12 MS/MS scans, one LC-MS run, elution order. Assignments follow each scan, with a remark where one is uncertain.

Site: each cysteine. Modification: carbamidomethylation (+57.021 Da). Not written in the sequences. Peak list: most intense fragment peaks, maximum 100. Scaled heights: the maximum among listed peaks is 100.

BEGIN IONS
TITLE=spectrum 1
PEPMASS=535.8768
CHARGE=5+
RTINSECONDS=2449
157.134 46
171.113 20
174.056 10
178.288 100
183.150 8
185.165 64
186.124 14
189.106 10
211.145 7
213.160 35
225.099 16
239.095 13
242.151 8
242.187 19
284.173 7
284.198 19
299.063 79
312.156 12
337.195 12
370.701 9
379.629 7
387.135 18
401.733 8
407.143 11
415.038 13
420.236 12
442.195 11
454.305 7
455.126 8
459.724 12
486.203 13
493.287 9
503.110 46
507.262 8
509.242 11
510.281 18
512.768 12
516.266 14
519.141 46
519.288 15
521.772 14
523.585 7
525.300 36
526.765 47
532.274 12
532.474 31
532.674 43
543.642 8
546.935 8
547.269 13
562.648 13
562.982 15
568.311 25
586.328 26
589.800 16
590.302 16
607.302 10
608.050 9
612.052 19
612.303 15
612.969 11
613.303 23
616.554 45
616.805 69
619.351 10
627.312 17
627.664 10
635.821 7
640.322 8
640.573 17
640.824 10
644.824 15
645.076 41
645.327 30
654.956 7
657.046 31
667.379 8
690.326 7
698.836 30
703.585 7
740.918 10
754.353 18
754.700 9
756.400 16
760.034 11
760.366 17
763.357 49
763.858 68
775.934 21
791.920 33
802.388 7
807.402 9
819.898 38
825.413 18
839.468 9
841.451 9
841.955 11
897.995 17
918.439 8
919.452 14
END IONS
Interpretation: VLGKPQTDPTLEW[+31.9898]FLSHCHIHK (strong)
PTMs: dioxidation on W13
Share of listed intensity explained: 33%
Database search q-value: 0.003
Measured neutral mass: 2674.348 Da
Assigned peaks: a2+ = 185.165, b2+ = 213.160, a3+ = 242.187, y2+ = 284.173, b8++ = 420.236, PQTD internal = 442.195, y7++ = 459.724, y8-H2O++ = 507.262, y11+++ = 509.242, b10-H2O++ = 510.281, y8++ = 516.266, b10++ = 519.288, parent-H2O^5 = 532.274, parent-NH3^5 = 532.474, parent-NH3^5 13C = 532.674, y12+++ = 546.935, y12+++ 13C = 547.269, y9++ = 589.800, y9++ 13C = 590.302, y14+++ = 612.969, y14+++ 13C = 613.303, y10-NH3++ = 690.326, y10++ = 698.836, y11-H2O++ = 754.353, y18+++ = 760.034, b19+++ = 760.366, y11++ = 763.357, y11++ 13C = 763.858, y12++ = 819.898, b8+ = 839.468, y7+ = 918.439

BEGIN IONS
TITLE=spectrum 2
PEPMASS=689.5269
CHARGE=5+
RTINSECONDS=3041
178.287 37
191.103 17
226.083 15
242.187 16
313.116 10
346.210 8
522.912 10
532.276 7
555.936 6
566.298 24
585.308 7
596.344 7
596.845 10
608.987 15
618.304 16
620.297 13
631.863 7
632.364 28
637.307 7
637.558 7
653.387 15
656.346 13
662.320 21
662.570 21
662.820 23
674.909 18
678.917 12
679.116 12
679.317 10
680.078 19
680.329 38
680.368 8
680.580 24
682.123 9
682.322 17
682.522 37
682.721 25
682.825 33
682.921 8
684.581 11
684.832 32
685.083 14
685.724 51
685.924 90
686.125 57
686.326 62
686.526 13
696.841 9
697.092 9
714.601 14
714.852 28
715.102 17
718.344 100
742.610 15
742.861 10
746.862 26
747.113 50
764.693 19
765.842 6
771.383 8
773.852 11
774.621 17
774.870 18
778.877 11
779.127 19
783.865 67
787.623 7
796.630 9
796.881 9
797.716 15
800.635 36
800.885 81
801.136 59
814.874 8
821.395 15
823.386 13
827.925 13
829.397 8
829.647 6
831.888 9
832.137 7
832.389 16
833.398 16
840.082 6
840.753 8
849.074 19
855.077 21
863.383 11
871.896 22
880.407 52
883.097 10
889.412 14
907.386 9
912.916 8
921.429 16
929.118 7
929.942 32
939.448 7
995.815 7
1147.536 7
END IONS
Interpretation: ENSQEAHEAIRPSDVNVMAESLKDMEADAQK via the M+1 peak (strong)
PTMs: none
Share of listed intensity explained: 36%
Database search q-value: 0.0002
Measured neutral mass: 3442.598 Da (M+1 peak)
Assigned peaks: b2-H2O+ = 226.083, b3-H2O+ = 313.116, y3+ = 346.210, y14+++ = 522.912, y5+ = 532.276, y15+++ = 555.936, y11++ = 618.304, y12++ = 682.825, parent-H2O^5 = 685.724, parent-NH3^5 = 685.924, parent-NH3^5 13C = 686.125, parent-NH3^5 13C2 = 686.326, parent-NH3^5 13C3 = 686.526, y13++ = 718.344, b14-H2O++ = 773.852, y14++ = 783.865, b15-H2O++ = 823.386, b15++ = 832.389, y15++ = 833.398, y23+++ = 840.082, b16-H2O++ = 880.407, y24+++ = 883.097, b16++ = 889.412, y8+ = 907.386, b17-H2O++ = 929.942

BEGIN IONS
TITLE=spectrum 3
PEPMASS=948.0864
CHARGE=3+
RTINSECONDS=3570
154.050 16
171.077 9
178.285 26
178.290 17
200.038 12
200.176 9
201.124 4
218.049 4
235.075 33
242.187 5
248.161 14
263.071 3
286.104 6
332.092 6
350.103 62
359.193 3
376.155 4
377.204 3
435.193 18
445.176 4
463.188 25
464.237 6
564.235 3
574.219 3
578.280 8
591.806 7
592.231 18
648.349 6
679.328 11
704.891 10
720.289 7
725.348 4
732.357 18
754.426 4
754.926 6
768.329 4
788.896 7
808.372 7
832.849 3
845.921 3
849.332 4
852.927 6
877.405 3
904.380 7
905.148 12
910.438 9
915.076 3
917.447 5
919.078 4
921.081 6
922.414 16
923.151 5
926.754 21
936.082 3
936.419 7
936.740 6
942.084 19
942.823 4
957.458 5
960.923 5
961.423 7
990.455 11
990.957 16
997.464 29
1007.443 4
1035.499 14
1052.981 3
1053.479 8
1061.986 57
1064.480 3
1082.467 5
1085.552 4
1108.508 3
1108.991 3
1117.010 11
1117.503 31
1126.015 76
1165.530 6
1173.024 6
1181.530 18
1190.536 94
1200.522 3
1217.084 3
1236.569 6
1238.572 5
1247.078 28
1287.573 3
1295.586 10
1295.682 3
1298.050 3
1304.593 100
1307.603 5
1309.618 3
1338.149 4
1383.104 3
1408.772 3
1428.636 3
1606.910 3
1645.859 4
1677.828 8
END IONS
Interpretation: SM[+15.9949]DLEQECEQLREE[+14.0157]LNETNSETK (moderate); else SM[+15.9949]DLEQECEQLRE[+14.0157]ELNETNSETK (very weak)
Measured neutral mass: 2841.237 Da
Assigned peaks for the leading candidate: b2-CH4SO+ = 171.077, b2+ = 235.075, y2+ = 248.161, M[+15.9949]D internal = 263.071, b3-CH4SO+ = 286.104, b3-H2O+ = 332.092, b3+ = 350.103, y3-H2O+ = 359.193, M[+15.9949]DL internal = 376.155, y3+ = 377.204, a4+ = 435.193, b4-H2O+ = 445.176, b4+ = 463.188, y4+ = 464.237, a5+ = 564.235, b5-H2O+ = 574.219, y5+ = 578.280, b5+ = 592.231, y6+ = 679.328, b6+ = 720.289, y12++ = 732.357, b12++ = 768.329, y13++ = 788.896, y7+ = 808.372, b13++ = 832.849, b7+ = 849.332, y14++ = 852.927, b14++ = 904.380, y15++ = 917.447, y22+++ = 919.078, y8+ = 922.414, parent-CH4SO+++ = 926.754, parent-H2O+++ = 942.084, b15++ = 960.923, b15++ 13C = 961.423, y16++ = 997.464, y9+ = 1035.499, y17-H2O++ = 1052.981, y17-NH3++ = 1053.479, y17++ = 1061.986, b17++ = 1082.467, y18-H2O++ = 1117.010, y18-NH3++ = 1117.503, y18++ = 1126.015, y19-H2O++ = 1181.530, y19++ = 1190.536, y20-NH3++ = 1238.572, y20++ = 1247.078, y21-H2O++ = 1295.586, b21++ = 1298.050, y21++ = 1304.593, y11+ = 1307.603

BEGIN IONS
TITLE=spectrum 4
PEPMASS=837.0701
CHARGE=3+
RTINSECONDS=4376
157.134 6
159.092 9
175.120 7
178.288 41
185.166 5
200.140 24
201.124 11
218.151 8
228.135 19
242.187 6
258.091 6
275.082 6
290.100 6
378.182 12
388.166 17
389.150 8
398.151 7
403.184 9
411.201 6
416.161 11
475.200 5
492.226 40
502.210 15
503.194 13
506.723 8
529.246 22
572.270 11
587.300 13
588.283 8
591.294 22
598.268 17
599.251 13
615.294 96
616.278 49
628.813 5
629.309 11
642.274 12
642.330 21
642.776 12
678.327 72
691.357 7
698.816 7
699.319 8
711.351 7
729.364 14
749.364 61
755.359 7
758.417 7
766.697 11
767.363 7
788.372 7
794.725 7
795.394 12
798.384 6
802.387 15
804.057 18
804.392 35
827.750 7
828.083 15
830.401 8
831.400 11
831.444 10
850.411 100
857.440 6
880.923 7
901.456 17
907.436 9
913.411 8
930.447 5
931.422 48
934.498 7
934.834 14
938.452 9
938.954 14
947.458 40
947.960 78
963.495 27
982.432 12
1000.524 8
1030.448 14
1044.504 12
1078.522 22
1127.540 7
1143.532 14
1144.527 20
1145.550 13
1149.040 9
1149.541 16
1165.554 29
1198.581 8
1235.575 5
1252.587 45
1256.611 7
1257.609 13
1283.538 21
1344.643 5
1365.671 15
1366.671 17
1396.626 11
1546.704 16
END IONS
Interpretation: NLCNIPCSALLSSDITASVNCAK via the M+1 peak (strong)
PTMs: only the fixed ones
Share of listed intensity explained: 57%
Measured neutral mass: 2508.188 Da (M+1 peak)
Assigned peaks: a2+ = 200.140, y2-NH3+ = 201.124, y2+ = 218.151, b2+ = 228.135, PC internal = 258.091, CN internal = 275.082, SSD internal = 290.100, y3+ = 378.182, b3+ = 388.166, LSSD internal = 403.184, PCSA internal = 416.161, y4-NH3+ = 475.200, y4+ = 492.226, b4+ = 502.210, PCSAL internal = 529.246, a5+ = 587.300, y5+ = 591.294, b5-NH3+ = 598.268, b5+ = 615.294, PCSALL internal = 642.330, y6+ = 678.327, y7+ = 749.364, y8+ = 850.411, y18-H2O++ = 938.452, y18-NH3++ = 938.954, y18++ = 947.458, y18++ 13C = 947.960, y9+ = 963.495, b9+ = 1030.448, y10+ = 1078.522, b10+ = 1143.532, b10+ 13C = 1144.527, y11+ = 1165.554, y12+ = 1252.587, b11+ = 1256.611, b11+ 13C = 1257.609, y13+ = 1365.671, y13+ 13C = 1366.671

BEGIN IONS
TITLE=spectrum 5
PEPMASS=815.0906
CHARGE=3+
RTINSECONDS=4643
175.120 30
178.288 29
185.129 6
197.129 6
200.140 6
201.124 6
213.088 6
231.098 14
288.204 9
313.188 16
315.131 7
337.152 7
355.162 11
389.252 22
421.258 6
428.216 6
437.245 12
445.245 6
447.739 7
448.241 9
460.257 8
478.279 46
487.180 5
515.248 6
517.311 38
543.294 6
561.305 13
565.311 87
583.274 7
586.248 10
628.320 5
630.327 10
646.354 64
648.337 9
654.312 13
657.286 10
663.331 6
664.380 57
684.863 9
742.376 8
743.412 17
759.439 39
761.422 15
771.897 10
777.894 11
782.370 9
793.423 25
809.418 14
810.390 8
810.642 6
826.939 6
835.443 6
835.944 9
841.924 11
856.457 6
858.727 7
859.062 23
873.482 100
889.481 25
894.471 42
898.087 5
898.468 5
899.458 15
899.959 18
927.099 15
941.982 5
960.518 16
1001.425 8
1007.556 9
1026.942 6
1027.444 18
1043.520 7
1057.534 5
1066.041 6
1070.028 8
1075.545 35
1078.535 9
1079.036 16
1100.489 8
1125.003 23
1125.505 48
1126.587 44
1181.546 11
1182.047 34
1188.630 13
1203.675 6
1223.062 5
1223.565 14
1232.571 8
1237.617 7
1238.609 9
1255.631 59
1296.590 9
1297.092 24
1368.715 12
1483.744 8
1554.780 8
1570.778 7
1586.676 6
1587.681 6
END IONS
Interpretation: LAQFTSLQADLEN[-17.0265]GVNLEQTIR (moderate)
Measured neutral mass: 2442.250 Da
Assigned peaks: y1+ = 175.120, b2+ = 185.129, SL internal = 201.124, y2+ = 288.204, b3+ = 313.188, QAD internal = 315.131, y3+ = 389.252, LQAD internal = 428.216, y7++ = 437.245, b4+ = 460.257, y4+ = 517.311, b5-H2O+ = 543.294, b5+ = 561.305, y11++ = 628.320, b6-H2O+ = 630.327, y5+ = 646.354, b6+ = 648.337, y12++ = 684.863, y13++ = 742.376, b7-H2O+ = 743.412, y6+ = 759.439, b7+ = 761.422, y14++ = 777.894, parent-NH3+++ = 809.418, y15++ = 841.924, y7-NH3+ = 856.457, y7+ = 873.482, b8+ = 889.481, y16++ = 898.468, y17++ = 941.982, b9+ = 960.518, b10-H2O+ = 1057.534, y19++ = 1066.041, b10+ = 1075.545, y10+ = 1126.587, b11+ = 1188.630, y11-H2O+ = 1237.617, y11-NH3+ = 1238.609, y11+ = 1255.631, y12+ = 1368.715, y13+ = 1483.744, y14+ = 1554.780, b15+ = 1570.778

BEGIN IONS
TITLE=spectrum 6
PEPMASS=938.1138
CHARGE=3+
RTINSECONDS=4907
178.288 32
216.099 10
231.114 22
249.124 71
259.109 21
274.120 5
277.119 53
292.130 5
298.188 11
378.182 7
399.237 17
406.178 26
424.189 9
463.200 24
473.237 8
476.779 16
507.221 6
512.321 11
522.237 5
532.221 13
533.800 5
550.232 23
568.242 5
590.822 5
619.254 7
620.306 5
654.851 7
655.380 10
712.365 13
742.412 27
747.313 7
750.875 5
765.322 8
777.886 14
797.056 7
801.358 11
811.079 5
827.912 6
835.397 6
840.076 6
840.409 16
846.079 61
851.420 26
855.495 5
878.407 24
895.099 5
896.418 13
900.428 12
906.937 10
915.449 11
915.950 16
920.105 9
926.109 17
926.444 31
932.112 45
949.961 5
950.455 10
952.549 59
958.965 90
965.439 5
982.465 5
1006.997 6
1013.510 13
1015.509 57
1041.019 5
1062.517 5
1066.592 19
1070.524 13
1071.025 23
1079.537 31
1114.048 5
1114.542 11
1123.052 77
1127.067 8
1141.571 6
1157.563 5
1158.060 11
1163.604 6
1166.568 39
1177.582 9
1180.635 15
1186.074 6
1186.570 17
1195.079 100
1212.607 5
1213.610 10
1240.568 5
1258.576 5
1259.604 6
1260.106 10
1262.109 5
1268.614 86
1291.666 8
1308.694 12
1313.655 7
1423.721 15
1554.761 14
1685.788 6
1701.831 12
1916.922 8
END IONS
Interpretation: no confident match
Measured neutral mass: 2811.320 Da

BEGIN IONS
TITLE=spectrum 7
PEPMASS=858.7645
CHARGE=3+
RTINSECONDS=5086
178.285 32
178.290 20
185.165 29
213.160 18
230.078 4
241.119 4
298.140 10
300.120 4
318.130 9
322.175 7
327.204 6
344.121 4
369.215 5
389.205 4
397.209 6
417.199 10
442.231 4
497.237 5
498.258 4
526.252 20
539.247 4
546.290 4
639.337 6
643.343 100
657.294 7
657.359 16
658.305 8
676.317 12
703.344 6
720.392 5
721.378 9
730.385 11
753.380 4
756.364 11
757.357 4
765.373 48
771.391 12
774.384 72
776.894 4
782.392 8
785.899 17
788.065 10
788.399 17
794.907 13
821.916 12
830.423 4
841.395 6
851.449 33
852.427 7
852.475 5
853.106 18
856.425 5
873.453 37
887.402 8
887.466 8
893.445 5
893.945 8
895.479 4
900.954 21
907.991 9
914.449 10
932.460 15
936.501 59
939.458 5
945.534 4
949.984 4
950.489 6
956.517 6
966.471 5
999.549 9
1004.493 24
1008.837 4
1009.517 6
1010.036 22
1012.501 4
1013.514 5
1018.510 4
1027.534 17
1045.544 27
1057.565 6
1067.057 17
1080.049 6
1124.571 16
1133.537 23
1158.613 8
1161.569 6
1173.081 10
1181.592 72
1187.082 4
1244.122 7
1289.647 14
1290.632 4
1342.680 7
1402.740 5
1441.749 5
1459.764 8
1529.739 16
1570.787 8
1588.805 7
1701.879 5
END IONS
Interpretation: TTDVTGTIE[+14.0157]LPE[+14.0157]GVEMVMPGDNIK (strong)
PTMs: methylation on E9 and methylation on E12
Share of listed intensity explained: 45%
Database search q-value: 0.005
Measured neutral mass: 2573.272 Da
Assigned peaks: DN internal = 230.078, PE[+14.0157] internal = 241.119, PE[+14.0157]G internal = 298.140, b3-H2O+ = 300.120, b3+ = 318.130, y6++ = 322.175, a4+ = 389.205, PE[+14.0157]GV internal = 397.209, b4+ = 417.199, PGDNI internal = 497.237, PE[+14.0157]GVE internal = 526.252, y5+ = 546.290, y6+ = 643.343, PE[+14.0157]GVEM internal = 657.294, b7-H2O+ = 658.305, b7+ = 676.317, y7-NH3+ = 757.357, y14++ = 765.373, b8-H2O+ = 771.391, y7+ = 774.384, y15++ = 821.916, y8-NH3+ = 856.425, y8+ = 873.453, y16++ = 893.445, y16++ 13C = 893.945, b9-H2O+ = 914.449, b9+ = 932.460, y17++ = 949.984, y17++ 13C = 950.489, y9+ = 1004.493, b10-H2O+ = 1027.534, b10+ = 1045.544, y10+ = 1133.537, b13+ = 1342.680, b14+ = 1441.749, y14+ = 1529.739, b15+ = 1570.787

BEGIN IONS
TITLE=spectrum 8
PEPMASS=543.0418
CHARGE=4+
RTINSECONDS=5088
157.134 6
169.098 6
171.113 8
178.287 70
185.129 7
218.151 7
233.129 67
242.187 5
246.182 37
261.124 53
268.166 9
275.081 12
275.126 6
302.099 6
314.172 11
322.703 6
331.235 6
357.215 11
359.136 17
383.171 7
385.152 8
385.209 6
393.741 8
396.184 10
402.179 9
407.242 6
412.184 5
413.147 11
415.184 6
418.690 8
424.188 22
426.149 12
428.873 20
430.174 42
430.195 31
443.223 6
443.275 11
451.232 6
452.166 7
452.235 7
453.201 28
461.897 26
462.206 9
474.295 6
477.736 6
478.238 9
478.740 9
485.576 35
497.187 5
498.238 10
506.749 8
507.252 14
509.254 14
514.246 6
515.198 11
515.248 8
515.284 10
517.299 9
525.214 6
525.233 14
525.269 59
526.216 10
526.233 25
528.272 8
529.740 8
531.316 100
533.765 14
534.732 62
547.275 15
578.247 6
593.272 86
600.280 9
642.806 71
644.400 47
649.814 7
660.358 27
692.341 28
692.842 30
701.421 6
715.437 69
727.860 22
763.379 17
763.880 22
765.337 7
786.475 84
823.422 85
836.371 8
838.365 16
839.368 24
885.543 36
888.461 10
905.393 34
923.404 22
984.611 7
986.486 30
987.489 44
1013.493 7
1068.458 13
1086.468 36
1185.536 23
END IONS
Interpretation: HHFEVDASYVVVAALGE[+14.0157]LAK (strong)
PTMs: methylation on E17
Share of listed intensity explained: 51%
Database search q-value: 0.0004
Measured neutral mass: 2168.138 Da
Assigned peaks: AL-CO internal = 157.134, VA internal = 171.113, AL internal = 185.129, y2+ = 218.151, b2+ = 275.126, LGE[+14.0157] internal = 314.172, y6++ = 322.703, y3+ = 331.235, b6++ = 383.171, ALGE[+14.0157] internal = 385.209, y8++ = 393.741, EVDA internal = 415.184, b7++ = 418.690, b11+++ = 428.873, y9++ = 443.275, b8-H2O++ = 453.201, b12+++ = 461.897, b8++ = 462.206, y4+ = 474.295, b13+++ = 485.576, b14+++ = 509.254, y5+ = 531.316, b9-H2O++ = 534.732, b10++ = 593.272, b11++ = 642.806, y6+ = 644.400, b12++ = 692.341, b12++ 13C = 692.842, y7+ = 715.437, b13++ = 727.860, b14++ = 763.379, b14++ 13C = 763.880, b6+ = 765.337, y8+ = 786.475, b7+ = 836.371, y9+ = 885.543, b8-H2O+ = 905.393, b8+ = 923.404, y10+ = 984.611, b9-H2O+ = 1068.458, b9+ = 1086.468, b10+ = 1185.536

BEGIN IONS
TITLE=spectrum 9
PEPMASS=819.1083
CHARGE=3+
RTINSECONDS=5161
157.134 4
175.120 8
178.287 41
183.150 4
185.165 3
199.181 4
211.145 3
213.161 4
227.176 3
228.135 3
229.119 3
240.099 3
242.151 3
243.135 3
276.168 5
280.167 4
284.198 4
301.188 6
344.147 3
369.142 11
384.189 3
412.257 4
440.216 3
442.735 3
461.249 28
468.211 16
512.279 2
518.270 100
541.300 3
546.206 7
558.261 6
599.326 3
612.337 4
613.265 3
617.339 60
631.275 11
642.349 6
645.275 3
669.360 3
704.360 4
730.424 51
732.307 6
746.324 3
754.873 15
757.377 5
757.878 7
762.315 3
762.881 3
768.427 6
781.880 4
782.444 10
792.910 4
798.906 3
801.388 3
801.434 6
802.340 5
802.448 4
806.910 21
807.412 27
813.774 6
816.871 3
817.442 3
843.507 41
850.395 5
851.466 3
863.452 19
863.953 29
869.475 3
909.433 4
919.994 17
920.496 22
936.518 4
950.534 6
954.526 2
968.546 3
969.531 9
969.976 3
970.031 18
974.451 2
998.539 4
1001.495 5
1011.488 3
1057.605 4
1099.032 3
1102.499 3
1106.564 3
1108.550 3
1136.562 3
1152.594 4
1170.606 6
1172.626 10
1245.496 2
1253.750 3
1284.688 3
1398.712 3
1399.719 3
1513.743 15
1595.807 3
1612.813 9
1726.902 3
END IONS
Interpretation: no peptide assigned
Measured neutral mass: 2454.303 Da

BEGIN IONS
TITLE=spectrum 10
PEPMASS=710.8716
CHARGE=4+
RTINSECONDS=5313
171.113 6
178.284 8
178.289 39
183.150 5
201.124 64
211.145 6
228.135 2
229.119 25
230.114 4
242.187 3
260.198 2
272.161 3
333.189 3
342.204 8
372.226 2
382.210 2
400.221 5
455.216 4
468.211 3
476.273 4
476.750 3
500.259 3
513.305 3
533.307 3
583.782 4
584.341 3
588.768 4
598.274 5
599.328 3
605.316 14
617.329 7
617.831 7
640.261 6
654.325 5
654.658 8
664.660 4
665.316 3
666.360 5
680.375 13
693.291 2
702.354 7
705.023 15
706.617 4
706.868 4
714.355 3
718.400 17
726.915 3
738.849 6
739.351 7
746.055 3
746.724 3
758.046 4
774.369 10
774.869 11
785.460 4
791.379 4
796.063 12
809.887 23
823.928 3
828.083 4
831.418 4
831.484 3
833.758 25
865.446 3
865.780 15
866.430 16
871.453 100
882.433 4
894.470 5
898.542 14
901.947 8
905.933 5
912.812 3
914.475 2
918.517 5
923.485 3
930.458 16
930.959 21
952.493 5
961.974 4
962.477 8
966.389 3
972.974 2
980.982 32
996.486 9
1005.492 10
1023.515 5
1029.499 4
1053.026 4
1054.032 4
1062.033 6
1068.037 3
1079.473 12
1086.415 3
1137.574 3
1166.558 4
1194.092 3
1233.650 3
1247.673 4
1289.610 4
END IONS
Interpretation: DILLNHAW[+31.9898]SLFNHSELSLLEESLK (strong)
PTMs: dioxidation on W8
Share of listed intensity explained: 43%
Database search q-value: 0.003
Measured neutral mass: 2839.457 Da
Assigned peaks: a2+ = 201.124, LN internal = 228.135, b2+ = 229.119, y2-H2O+ = 242.187, y2+ = 260.198, b3+ = 342.204, y4+ = 476.273, y13+++ = 500.259, y5+ = 605.316, parent-NH3++++ = 706.617, parent-NH3++++ 13C = 706.868, y6+ = 718.400, b19+++ = 746.055, y19+++ = 758.046, y20+++ = 796.063, y7+ = 831.484, y21+++ = 833.758, y22+++ = 871.453, y16-H2O++ = 914.475, y8+ = 918.517, y16++ = 923.485, b16++ = 961.974, b16++ 13C = 962.477, b17-H2O++ = 996.486, b17++ = 1005.492, y17-H2O++ = 1023.515, b18-H2O++ = 1053.026, b18++ = 1062.033, y18++ = 1068.037, y11+ = 1247.673

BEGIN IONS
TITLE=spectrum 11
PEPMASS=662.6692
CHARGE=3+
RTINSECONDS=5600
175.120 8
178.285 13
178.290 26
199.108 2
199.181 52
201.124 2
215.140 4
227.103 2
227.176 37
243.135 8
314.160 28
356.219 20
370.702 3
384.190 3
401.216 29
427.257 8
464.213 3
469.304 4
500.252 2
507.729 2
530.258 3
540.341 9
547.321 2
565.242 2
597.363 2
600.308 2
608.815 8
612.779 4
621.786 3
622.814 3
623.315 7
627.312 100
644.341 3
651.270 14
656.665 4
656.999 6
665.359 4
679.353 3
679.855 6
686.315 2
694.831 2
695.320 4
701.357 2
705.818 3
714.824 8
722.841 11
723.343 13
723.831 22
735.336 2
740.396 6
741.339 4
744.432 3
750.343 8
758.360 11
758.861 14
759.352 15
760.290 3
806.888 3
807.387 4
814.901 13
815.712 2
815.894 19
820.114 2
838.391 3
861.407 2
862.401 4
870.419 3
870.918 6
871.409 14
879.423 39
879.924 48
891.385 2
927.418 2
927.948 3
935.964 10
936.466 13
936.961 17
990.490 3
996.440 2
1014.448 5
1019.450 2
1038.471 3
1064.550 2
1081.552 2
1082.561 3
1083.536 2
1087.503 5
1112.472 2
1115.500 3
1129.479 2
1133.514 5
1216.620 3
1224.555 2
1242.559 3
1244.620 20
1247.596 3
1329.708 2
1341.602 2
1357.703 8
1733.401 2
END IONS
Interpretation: no reliable match
Measured neutral mass: 1984.986 Da

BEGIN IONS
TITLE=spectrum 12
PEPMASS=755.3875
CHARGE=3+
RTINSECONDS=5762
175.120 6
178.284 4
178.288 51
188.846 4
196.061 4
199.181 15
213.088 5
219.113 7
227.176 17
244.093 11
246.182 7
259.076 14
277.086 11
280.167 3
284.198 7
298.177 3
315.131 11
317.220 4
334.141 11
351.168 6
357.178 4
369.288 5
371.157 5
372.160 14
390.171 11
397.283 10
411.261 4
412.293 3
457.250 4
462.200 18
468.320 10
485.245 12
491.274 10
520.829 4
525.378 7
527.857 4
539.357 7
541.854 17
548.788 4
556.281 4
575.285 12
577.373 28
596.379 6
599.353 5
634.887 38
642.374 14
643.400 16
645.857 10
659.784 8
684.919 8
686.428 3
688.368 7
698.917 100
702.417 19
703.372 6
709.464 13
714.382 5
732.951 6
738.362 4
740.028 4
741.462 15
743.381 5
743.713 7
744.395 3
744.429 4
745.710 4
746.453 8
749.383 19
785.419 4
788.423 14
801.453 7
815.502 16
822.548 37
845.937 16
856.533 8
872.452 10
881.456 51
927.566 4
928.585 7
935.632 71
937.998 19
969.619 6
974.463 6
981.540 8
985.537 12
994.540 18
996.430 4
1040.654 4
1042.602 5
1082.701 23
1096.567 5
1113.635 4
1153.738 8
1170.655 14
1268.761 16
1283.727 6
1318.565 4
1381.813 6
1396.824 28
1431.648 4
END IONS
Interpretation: EM[+15.9949]LIADGIDPNELLNSLAAVK + a sodium ion in place of a proton (+21.982 Da) (site open) (strong)
Measured neutral mass: 2263.141 Da
Assigned peaks: b2-CH4SO+ = 213.088, ADG internal = 244.093, y2+ = 246.182, b2-H2O+ = 259.076, b2+ = 277.086, y3+ = 317.220, IADG internal = 357.178, b3-H2O+ = 372.160, b3+ = 390.171, b4-H2O+ = 485.245, b5-H2O+ = 556.281, y12++ = 645.857, y7+ = 702.417, y13++ = 703.372, parent-H2O+++ = 749.383, y15++ = 788.423, y8+ = 815.502, y16++ = 845.937, y17-H2O++ = 872.452, y17++ = 881.456, y9+ = 928.585, y18++ = 937.998, y19-H2O++ = 985.537, y19++ = 994.540, b12-H2O+ = 1318.565, b13-H2O+ = 1431.648

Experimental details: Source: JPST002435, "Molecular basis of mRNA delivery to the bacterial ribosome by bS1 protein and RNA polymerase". The material is from Escherichia coli. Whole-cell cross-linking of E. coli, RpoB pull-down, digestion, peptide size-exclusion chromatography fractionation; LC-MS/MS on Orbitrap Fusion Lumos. Sample conditions: fraction: peptide SEC fraction 7. Digestion of the proteins employed trypsin. Run on Orbitrap Fusion Lumos, fragmented with HCD.